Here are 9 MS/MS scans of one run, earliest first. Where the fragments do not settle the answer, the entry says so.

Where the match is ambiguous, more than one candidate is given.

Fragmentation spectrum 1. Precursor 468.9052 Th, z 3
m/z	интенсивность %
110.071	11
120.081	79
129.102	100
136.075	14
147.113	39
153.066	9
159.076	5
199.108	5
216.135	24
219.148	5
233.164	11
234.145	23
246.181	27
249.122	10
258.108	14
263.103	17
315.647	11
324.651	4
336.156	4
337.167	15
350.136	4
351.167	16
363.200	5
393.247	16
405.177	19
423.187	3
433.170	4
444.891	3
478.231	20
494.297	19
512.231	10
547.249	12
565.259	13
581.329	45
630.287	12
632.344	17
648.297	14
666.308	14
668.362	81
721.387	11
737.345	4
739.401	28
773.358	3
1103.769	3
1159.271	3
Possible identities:
* SKFDSTASSTFVK 99%
Mods: none | Precursor error: +0.4 ppm | Taxon: Caenorhabditis elegans
Peak identities:
| m/z | ion |
|---|---|
| 129.102 | y1-H2O |
| 668.362 | y6 |
| 120.081 | imm. F |
| 581.329 | y5 |
| 147.113 | y1 |
| 739.401 | y7 |
| 246.181 | y2 |
| 216.135 | b2 |
| 478.231 | b4 |
| 494.297 | y4 |
| 263.103 | internal-FD |
| 393.247 | y3 |
| 666.308 | b6 |
| 648.297 | b6-H2O |
| 565.259 | b5 |
| 547.249 | b5-H2O |
| 721.387 | y7-H2O |
| 249.122 | internal-TF |
| 363.200 | b3 |
| 159.076 | internal-AS |
| 199.108 | b2-NH3 |
| 350.136 | internal-FDS |
| 324.651 | b6-H2O++ |
| 336.156 | internal-STF |
| 737.345 | b7 |
| 423.187 | internal-SSTF |

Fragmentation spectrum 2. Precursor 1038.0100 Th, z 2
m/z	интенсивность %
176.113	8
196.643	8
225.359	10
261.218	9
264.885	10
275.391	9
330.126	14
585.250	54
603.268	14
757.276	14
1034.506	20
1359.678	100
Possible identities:
* [Acetyl]-SAETATIPEVSNQETKAEK 60%
Peak identities:
| m/z | ion |
|---|---|
| 1359.678 | y12 |
| 585.250 | b6-H2O |
| 1034.506 | y9 |
| 603.268 | b6 |
| 330.126 | b3 |

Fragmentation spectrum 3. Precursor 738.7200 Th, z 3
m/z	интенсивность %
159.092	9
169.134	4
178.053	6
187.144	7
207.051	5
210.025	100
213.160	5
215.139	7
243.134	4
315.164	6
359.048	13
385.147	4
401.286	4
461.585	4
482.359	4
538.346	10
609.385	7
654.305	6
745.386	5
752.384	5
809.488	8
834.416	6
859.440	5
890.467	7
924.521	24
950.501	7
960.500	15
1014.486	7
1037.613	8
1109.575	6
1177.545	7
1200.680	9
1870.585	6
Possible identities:
* GKEIENSQQYLDSLAHLIR 90%
Mods: none | Precursor error: -2.7 ppm | Taxon: Caenorhabditis elegans
Peak identities:
| m/z | ion |
|---|---|
| 924.521 | y8 |
| 538.346 | y4 |
| 1200.680 | y10 |
| 1037.613 | y9 |
| 809.488 | y7 |
| 950.501 | y16++ |
| 609.385 | y5 |
| 1177.545 | b10 |
| 1014.486 | b9 |
| 654.305 | b6-NH3 |
| 315.164 | b3 |
| 401.286 | y3 |

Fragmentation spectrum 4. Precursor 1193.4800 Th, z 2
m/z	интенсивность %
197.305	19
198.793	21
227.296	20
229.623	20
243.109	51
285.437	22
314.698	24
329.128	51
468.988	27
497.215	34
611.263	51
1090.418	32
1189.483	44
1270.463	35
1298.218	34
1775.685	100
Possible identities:
* APC[Carbamidomethyl]PANPNMDEVWC[Carbamidomethyl]C[Carbamidomethyl]PMIHS 90%
Mods: carbamidomethylation on C3, carbamidomethylation on C14 and carbamidomethylation on C15 | Precursor error: -0.6 ppm | Taxon: Caenorhabditis elegans
Peak identities:
| m/z | ion |
|---|---|
| 1775.685 | y14 |
| 243.109 | y2 |
| 329.128 | b3 |
| 611.263 | b6 |
| 1189.483 | y9 |
| 497.215 | b5 |
| 1090.418 | y8 |

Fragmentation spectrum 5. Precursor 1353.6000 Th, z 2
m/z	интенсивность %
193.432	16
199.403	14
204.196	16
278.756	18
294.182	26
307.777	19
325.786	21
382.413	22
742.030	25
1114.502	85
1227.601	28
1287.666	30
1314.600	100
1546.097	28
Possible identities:
* QFVDC[Carbamidomethyl]AQNQSDVSLC[Carbamidomethyl]NGFNDIFK 60%
Peak identities:
| m/z | ion |
|---|---|
| 1314.600 | y11 |
| 1114.502 | y9 |
| 1227.601 | y10 |
| 294.182 | y2 |

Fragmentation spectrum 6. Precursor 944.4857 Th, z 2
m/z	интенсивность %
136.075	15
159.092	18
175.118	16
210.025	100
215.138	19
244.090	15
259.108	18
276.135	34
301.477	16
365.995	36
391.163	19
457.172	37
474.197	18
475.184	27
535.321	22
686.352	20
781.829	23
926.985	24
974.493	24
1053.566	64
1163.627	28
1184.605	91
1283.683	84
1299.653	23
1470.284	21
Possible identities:
* QFDTIVMANLGYFQLK 90%
Mods: none | Precursor error: -1.7 ppm | Taxon: Caenorhabditis elegans
Peak identities:
| m/z | ion |
|---|---|
| 1184.605 | y10 |
| 1283.683 | y11 |
| 1053.566 | y9 |
| 276.135 | b2 |
| 475.184 | b4-NH3 |
| 535.321 | y4 |
| 686.352 | b6-H2O |
| 215.138 | internal-TI |
| 391.163 | b3 |
| 259.108 | b2-NH3 |
| 474.197 | b4-H2O |
| 136.075 | imm. Y |

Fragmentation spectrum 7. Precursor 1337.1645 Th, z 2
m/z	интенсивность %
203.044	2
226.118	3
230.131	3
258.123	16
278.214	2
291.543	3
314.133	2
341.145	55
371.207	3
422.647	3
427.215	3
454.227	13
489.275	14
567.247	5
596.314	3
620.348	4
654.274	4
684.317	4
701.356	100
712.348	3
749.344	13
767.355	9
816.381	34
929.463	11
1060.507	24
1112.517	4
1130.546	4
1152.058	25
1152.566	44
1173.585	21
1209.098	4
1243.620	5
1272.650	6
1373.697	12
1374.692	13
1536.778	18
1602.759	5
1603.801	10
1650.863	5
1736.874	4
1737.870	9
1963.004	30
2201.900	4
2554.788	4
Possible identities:
* WALPGADPESIYTVLMIDPDNLSR 99%
Mods: none | Precursor error: -0.4 ppm | Taxon: Caenorhabditis elegans
Peak identities:
| m/z | ion |
|---|---|
| 701.356 | y6 |
| 341.145 | internal-PGAD |
| 1152.566 | y21++ 13C |
| 816.381 | y7 |
| 1963.004 | y17 |
| 1152.058 | y21++ |
| 1060.507 | y9 |
| 1173.585 | y10 |
| 1536.778 | y13 |
| 258.123 | b2 |
| 489.275 | y4 |
| 1374.692 | y12 13C |
| 1373.697 | y12 |
| 929.463 | y8 |
| 1272.650 | y11 |
| 1736.874 | y15 |
| 684.317 | y6-NH3 |
| 230.131 | a2 |
| 226.118 | internal-PGA |
| 427.215 | internal-PESI |
| 371.207 | b3 |
| 596.314 | b6 |
| 314.133 | internal-PES |

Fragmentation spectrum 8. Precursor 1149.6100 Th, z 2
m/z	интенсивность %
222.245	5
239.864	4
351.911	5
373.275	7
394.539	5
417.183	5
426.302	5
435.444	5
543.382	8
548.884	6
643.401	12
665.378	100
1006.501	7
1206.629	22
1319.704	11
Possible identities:
* VVDQYLNFISLEDDLFVLR 60%
Peak identities:
| m/z | ion |
|---|---|
| 1206.629 | y10 |
| 1319.704 | y11 |
| 1006.501 | y8 |

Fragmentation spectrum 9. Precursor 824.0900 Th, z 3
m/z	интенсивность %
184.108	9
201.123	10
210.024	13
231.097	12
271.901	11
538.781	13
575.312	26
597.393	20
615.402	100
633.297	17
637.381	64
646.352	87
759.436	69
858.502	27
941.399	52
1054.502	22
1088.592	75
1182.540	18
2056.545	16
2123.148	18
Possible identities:
* C[Carbamidomethyl]HGWTWLLGATVTEVLAELTGR 90%
Mods: carbamidomethylation on C1 | Precursor error: +0.3 ppm | Taxon: Caenorhabditis elegans
Peak identities:
| m/z | ion |
|---|---|
| 646.352 | y6 |
| 1088.592 | y10 |
| 759.436 | y7 |
| 941.399 | b7 |
| 858.502 | y8 |
| 575.312 | y5 |
| 1054.502 | b8 |
| 1182.540 | b10 |
| 633.297 | b11-H2O++ |
| 231.097 | internal-TE |
| 201.123 | internal-TV |

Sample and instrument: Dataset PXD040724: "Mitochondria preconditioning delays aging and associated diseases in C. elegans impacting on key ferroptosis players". Origin (species): Caenorhabditis elegans. The study asks whether mild iron depletion, through frataxin silencing or the iron chelator bipyridine, protects C. elegans against hypoxia-, age- and proteotoxicity-induced neuromuscular decline, possibly by counteracting ferroptosis. Proteomics of worm lysates was used to examine the mechanism. About 4000 worms per sample lysed with a TissueLyser II, in-solution tryptic digestion, micro-SPE clean-up, LC-MS/MS on a Q Exactive. Conditions of this sample: material: whole worms; extract: tryptic digest of worm lysate. The sample was digested using trypsin. Spectra were acquired on Q Exactive.